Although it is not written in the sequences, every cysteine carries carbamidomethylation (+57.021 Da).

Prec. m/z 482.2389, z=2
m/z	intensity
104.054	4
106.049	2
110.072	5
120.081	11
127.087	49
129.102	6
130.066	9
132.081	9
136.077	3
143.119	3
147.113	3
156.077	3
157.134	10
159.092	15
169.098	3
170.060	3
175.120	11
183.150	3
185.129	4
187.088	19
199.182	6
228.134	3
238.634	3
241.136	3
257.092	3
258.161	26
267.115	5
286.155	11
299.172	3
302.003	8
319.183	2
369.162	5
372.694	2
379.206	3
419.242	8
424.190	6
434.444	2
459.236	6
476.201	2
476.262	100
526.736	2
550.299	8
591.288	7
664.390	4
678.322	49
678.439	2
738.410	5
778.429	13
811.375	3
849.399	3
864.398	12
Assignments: 175.120 (y_1 +R); 379.206 (y_3 +FG); 476.262 (y_4 +P); 238.634 (y_4++); 591.288 (y_5 +D); 678.322 (y_6 +S); 864.398 (y_7 +W); 286.155 (b_2 +VW); 459.236 (y_4-NH3); 424.190 (y_7-NH3++); 258.161 (a_2); 120.081 (F immonium); 159.092 (W immonium)
Best candidate: VWSDPFGR (0.99)
Modifications: none
Formula: C45H62N12O12
Intensity explained: 53%
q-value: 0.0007
Source protein: Small integral membrane protein 20 (SMIM20, Q8N5G0)
Taxon: Homo sapiens
Stretches of unproven order: F6-G7

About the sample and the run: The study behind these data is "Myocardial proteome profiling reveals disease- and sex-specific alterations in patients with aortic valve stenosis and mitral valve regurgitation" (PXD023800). The analysed material came from Homo sapiens. The sample: run type: pooled QC; method: Q Exactive HF-X, label-free data-dependent acquisition, unfractionated. Cleavage enzyme: trypsin. How were the ions fragmented? By HCD.